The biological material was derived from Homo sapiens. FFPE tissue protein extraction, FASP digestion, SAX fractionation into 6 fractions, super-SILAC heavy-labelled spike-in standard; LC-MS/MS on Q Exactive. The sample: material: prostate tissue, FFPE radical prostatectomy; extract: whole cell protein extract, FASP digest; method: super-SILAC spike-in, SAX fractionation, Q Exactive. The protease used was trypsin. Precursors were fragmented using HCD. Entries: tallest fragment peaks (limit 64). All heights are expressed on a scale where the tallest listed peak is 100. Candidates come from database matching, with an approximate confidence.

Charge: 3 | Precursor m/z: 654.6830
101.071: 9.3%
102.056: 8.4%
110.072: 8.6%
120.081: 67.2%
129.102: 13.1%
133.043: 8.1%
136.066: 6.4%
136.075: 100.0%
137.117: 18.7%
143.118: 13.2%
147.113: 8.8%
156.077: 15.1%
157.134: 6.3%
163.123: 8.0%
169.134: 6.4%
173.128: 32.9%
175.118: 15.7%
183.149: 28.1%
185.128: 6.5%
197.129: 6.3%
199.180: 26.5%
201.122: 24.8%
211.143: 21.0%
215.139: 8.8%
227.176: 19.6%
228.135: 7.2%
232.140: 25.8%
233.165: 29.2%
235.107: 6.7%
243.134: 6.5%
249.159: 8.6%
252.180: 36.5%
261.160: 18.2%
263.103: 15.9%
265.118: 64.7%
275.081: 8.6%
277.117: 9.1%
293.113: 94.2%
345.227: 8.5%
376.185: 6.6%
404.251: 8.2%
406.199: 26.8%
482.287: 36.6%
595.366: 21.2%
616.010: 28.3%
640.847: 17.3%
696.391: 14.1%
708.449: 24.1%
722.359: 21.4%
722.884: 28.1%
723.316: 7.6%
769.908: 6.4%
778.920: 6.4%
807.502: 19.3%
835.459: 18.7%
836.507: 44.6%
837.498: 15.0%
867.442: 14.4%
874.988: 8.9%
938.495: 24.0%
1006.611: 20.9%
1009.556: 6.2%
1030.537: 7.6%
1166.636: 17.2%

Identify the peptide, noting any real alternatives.
YELLYNC(cam)GIQLLHIGR
Match confidence: almost certain, 99%

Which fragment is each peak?
  175.12 y1+ +R
  232.14 y2+ +G
  345.23 y3+ +I
  482.29 y4+ +H
  595.37 y5+ +L
  708.45 y6+ +L
  836.51 y7+ +Q
  1006.61 y9+ +GI
  1166.64 y10+ +C(cam)
  640.85 y11++ +N
  778.92 y13++ +LY
  835.46 y14++ +L
  293.11 b2+ +YE
  406.20 b3+ +L
  265.12 a2+
  199.18 internal LL-CO
  215.14 internal EL-CO
  227.18 internal LL
  243.13 internal EL
  275.08 internal NC(cam)
  101.07 imm. Q
  102.06 imm. E
  110.07 imm. H
  133.04 imm. C(cam)
  136.08 imm. Y

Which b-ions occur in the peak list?
b2 and b3.

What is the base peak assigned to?
That's imm. Y at m/z 136.075, in other words the immonium ion of tyrosine.

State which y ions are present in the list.
y1, y2, y3, y4, y5, y6, y7, y9, y10, y11, y13 and y14.

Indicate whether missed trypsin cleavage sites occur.
No, none.